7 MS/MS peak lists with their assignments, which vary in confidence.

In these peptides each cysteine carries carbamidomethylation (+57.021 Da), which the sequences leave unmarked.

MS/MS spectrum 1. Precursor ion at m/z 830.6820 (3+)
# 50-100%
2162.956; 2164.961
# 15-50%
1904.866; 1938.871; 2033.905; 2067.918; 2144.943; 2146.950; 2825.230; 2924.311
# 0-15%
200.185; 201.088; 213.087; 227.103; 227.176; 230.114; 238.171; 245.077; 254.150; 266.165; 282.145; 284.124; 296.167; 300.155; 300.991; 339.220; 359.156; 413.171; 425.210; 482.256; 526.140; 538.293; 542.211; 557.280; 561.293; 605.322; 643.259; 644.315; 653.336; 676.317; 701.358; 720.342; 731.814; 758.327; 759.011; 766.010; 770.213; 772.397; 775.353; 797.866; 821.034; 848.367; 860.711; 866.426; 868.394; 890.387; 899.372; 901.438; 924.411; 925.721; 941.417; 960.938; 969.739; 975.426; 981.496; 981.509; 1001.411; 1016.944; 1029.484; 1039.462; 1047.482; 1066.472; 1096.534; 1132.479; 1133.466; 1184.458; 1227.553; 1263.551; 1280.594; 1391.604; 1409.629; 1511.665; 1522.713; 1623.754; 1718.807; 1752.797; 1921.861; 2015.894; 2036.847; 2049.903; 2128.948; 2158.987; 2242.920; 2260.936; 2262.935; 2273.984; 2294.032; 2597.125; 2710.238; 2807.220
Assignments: 213.087 [b2-NH3], 230.114 [b2], 245.077 [y2-H2O], 359.156 [b3], 425.210 [y3], 538.293 [y4], 701.358 [y5], 772.397 [y6], 901.438 [y7], 1227.553 [y10-H3PO4], 1718.807 [y14-H3PO4], 1904.866 [y16-H3PO4], 2033.905 [y17-H3PO4], 2162.956 [y18-H3PO4], 2242.920 [y18-H2O], 2260.936 [y18]
Candidate: TQEEGEER[+6.0201]AES[+79.9663]EQEAYLR[+6.0201]ED [99%]
PTMs: a heavy SILAC label on R8, phosphorylation on S11 and a heavy SILAC label on R18
Mass error: -1.1 ppm
Intensity explained: 26%

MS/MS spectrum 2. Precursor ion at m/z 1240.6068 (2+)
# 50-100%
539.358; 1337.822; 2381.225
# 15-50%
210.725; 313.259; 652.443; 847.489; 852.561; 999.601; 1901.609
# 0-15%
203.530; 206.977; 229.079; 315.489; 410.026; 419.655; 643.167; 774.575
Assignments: 313.259 [y2], 539.358 [y4], 652.443 [y5], 847.489 [y15-H3PO4(2+)], 852.561 [y7], 1337.822 [y11]
Candidate: IEEAMDGSET[+79.9663]PQLFTVLPEK[+4.0251]R[+6.0201] [45%] or IEEAMDGS[+79.9663]ETPQLFTVLPEK[+4.0251]R[+6.0201] [40%]
Positional isomers that this scan does not fully resolve.

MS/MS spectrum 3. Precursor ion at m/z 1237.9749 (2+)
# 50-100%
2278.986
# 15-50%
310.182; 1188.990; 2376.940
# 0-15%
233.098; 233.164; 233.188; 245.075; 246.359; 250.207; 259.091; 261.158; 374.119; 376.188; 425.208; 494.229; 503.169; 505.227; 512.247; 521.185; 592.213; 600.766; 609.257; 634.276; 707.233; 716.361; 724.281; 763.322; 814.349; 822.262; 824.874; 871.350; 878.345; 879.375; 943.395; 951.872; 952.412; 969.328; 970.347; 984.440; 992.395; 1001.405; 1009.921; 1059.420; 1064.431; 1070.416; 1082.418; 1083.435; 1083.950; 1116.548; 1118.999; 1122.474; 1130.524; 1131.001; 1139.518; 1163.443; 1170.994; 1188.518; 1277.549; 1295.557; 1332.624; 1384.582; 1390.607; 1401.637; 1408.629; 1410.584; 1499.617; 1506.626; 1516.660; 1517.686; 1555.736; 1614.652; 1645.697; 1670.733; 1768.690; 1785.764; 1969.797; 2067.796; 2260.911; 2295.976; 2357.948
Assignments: 233.164 [a2], 245.075 [int(DE)], 259.091 [int(EE)], 261.158 [b2], 310.182 [y2], 374.119 [int(DEE)], 376.188 [b3], 425.208 [y3], 494.229 [y4-H3PO4], 505.227 [b4], 521.185 [int(FDEE)], 592.213 [y4], 609.257 [y5-H3PO4], 634.276 [b5], 707.233 [y5], 724.281 [y6-H3PO4], 763.322 [b6], 822.262 [y6], 871.350 [y7-H3PO4], 878.345 [b7], 969.328 [y7], 984.440 [y8-H3PO4], 1001.405 [y16-H3PO4(2+)], 1082.418 [y8], 1116.548 [y9-H3PO4], 1163.443 [b10-H3PO4], 1188.990 [parent-H3PO4(2+)], 1295.557 [b11-H3PO4], 1332.624 [y11-H3PO4], 1408.629 [b12-H3PO4], 1499.617 [y12-H3PO4], 1506.626 [b12], 1555.736 [b13-H3PO4], 1614.652 [y13-H3PO4], 1670.733 [b14-H3PO4], 1768.690 [b14], 1785.764 [b15-H3PO4], 2067.796 [b17-H3PO4]
Candidate: LFDEEEDS[+79.9663]SEK[+4.0251]LFDDS[+79.9663]DER[+6.0201] [90%] or LFDEEEDSS[+79.9663]EK[+4.0251]LFDDS[+79.9663]DER[+6.0201] [10%]
Positional isomers that this scan does not fully resolve.
PTMs: phosphorylation on S8, a SILAC label on K11, phosphorylation on S16 and a heavy SILAC label on R19
Mass error: +0.8 ppm
Intensity explained: 44%

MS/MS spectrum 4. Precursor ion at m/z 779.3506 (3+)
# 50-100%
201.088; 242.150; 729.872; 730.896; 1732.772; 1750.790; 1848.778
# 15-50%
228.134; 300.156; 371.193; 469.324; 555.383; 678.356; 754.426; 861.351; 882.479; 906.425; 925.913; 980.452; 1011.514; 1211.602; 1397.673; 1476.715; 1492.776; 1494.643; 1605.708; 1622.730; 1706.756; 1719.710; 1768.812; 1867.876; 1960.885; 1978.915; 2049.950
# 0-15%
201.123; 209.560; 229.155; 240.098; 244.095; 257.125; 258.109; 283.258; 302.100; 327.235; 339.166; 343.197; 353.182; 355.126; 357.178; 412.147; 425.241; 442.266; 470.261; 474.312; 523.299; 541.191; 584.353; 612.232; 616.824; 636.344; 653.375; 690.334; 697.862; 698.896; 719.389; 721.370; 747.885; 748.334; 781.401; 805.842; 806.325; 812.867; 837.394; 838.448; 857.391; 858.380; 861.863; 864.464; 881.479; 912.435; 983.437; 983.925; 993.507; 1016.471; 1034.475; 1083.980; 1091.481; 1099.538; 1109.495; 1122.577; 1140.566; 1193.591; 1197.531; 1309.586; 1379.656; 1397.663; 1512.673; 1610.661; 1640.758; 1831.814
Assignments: 240.098 [int(GEA-H2O)], 242.150 [b3], 258.109 [int(GEA)], 283.258 [y2], 300.156 [int(AEV)], 302.100 [int(DGE)], 339.166 [int(EVQ-H2O)], 343.197 [a4], 353.182 [b4-H2O], 357.178 [int(EVQ)], 371.193 [b4], 442.266 [a5], 469.324 [y4], 470.261 [b5], 584.353 [y5], 653.375 [y6-H3PO4], 748.334 [y14(2+)], 754.426 [y7-H3PO4], 805.842 [y15(2+)], 861.351 [y16-NH3(2+)], 882.479 [y9-H3PO4], 980.452 [y9], 983.437 [y18(2+)], 1011.514 [y10-H3PO4], 1034.475 [y20-H3PO4(2+)], 1091.481 [y10-H2O], 1109.495 [y10], 1140.566 [y11-H3PO4], 1211.602 [y12-H3PO4], 1309.586 [y12], 1397.663 [y14-H3PO4], 1512.673 [y15-H3PO4], 1610.661 [y15], 1640.758 [y16-H3PO4], 1768.812 [y17-H3PO4], 1848.778 [y17-H2O], 1867.876 [y18-H3PO4]
Candidate: GLAEVQQDGEAEEGATS[+79.9663]DGEK[+4.0251]K[+4.0251] [85%] or GLAEVQQDGEAEEGAT[+79.9663]SDGEK[+4.0251]K[+4.0251] [10%]
Positional isomers that this scan does not fully resolve.
PTMs: phosphorylation on S17, a SILAC label on K21 and a SILAC label on K22
Mass error: -0.2 ppm
Intensity explained: 35%

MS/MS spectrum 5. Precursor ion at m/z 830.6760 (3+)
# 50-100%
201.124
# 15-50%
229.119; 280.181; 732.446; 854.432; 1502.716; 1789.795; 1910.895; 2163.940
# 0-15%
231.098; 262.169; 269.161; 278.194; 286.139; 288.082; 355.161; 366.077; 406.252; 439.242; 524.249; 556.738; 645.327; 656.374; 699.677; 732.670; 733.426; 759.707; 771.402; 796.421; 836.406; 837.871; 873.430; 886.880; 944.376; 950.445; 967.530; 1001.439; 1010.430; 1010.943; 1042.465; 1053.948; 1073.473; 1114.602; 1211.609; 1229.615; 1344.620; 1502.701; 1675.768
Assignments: 201.124 [a2], 229.119 [b2], 231.098 [int(TE)], 262.169 [y2-H2O], 280.181 [y2], 286.139 [b3], 288.082 [int(DGD)], 355.161 [b4-H2O], 524.249 [y4], 656.374 [y5], 771.402 [y6], 837.871 [y15-H3PO4(2+)], 854.432 [y7-H3PO4], 886.880 [y15(2+)], 944.376 [y16(2+)], 967.530 [y8-H3PO4], 1010.430 [y18-H3PO4(2+)], 1053.948 [y19-H3PO4(2+)], 1114.602 [y9-H3PO4], 1229.615 [y10-H3PO4], 1344.620 [y11-H3PO4], 1502.716 [y13-H3PO4], 1789.795 [y16-H3PO4], 2163.940 [y20-H3PO4]
Candidate: DLGSTEDGDGTDDFLT[+79.9663]DK[+4.0251]EDEK[+4.0251] [99%]
PTMs: phosphorylation on T16, a SILAC label on K18 and a SILAC label on K22
Mass error: -1.3 ppm
Intensity explained: 66%

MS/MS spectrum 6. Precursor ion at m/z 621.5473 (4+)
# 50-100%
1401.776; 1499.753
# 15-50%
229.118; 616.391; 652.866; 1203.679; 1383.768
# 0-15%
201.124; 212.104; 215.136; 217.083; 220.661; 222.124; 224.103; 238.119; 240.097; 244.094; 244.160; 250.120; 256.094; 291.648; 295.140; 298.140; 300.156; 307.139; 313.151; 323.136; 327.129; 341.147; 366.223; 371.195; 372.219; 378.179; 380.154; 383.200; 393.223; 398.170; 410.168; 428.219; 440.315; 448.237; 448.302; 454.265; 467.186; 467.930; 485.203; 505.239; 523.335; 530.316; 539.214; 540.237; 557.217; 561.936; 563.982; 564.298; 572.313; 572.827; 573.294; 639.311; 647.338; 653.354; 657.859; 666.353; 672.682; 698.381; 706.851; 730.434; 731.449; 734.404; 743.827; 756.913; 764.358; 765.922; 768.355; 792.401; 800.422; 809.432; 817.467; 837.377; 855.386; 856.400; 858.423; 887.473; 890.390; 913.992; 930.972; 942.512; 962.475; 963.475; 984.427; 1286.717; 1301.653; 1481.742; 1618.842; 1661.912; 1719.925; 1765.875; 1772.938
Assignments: 201.124 [a2], 212.104 [int(GPG)], 217.083 [int(ES)], 220.661 [y3(2+)], 229.118 [b2], 244.094 [int(GGE)], 300.156 [b3], 341.147 [int(PGGE)], 371.195 [b4], 428.219 [b5], 440.315 [y3], 530.316 [y10-H3PO4(2+)], 557.217 [int(PGGESE)], 639.311 [b8], 652.866 [y13-H3PO4(2+)], 731.449 [y6-H3PO4], 765.922 [y15-H3PO4(2+)], 768.355 [b9], 809.432 [y16-H3PO4(2+)], 837.377 [b10-H2O], 855.386 [b10], 858.423 [y16(2+)], 930.972 [y19-H3PO4(2+)], 942.512 [y7], 984.427 [b11], 1203.679 [y12-H3PO4], 1301.653 [y12], 1401.776 [y14-H3PO4], 1481.742 [y14-H2O], 1499.753 [y14]
Candidate: VEAAGPGGESEPTGSGGTLAHT[+79.9663]PR[+6.0201]R[+6.0201] [90%]
PTMs: phosphorylation on T22, a heavy SILAC label on R24 and a heavy SILAC label on R25
Mass error: -1.6 ppm
Intensity explained: 52%

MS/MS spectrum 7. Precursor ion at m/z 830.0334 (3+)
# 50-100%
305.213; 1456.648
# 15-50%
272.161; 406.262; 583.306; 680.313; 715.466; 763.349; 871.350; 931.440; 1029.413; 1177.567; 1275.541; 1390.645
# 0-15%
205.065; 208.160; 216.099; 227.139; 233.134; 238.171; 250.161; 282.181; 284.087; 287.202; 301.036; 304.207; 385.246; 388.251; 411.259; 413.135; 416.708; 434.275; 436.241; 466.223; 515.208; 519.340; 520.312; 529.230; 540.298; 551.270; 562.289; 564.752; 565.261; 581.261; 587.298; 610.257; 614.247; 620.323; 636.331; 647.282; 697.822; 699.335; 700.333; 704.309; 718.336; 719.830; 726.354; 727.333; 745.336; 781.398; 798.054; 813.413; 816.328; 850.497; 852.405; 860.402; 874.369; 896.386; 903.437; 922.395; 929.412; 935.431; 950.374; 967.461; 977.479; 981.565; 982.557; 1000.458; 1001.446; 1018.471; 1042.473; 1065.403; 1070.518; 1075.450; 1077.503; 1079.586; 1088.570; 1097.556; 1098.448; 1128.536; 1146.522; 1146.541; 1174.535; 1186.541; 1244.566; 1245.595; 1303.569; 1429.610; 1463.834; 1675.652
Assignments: 208.160 [y2], 233.134 [b2-NH3], 250.161 [b2], 287.202 [y3-H2O], 305.213 [y3], 388.251 [y4-H2O], 406.262 [y4], 411.259 [int(PVLT)], 436.241 [b3], 466.223 [b8-H3PO4(2+)], 515.208 [b8(2+)], 519.340 [y5], 551.270 [b4], 614.247 [b10-NH3(2+)], 647.282 [b11-H3PO4(2+)], 680.313 [b5], 704.309 [b13-H3PO4(2+)], 715.466 [y7], 763.349 [b6-H3PO4], 860.402 [b7-H3PO4], 896.386 [y17-NH3(2+)], 931.440 [b8-H3PO4], 1018.471 [b9-H3PO4], 1029.413 [b8], 1097.556 [y11], 1098.448 [b9-H2O], 1146.522 [b10-H3PO4], 1675.652 [b15-H3PO4]
Candidate: SR[+6.0201]WDET[+79.9663]PASQM[+15.9949]GGST[+79.9663]PVLTPGK[+4.0251] [65%] or SR[+6.0201]WDET[+79.9663]PASQM[+15.9949]GGS[+79.9663]TPVLTPGK[+4.0251] [35%]
Positional isomers that this scan does not fully resolve.

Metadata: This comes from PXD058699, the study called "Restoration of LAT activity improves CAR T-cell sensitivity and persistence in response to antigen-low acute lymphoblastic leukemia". organism=Homo sapiens. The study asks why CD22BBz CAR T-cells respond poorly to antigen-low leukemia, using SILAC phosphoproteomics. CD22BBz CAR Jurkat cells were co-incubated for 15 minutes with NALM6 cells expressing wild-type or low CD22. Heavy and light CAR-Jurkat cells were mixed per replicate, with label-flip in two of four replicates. Proteins were subjected to digestion with trypsin. Acquisition was done on Q Exactive HF-X. Fragments with a clear isotope pattern were recalculated as singly charged ions.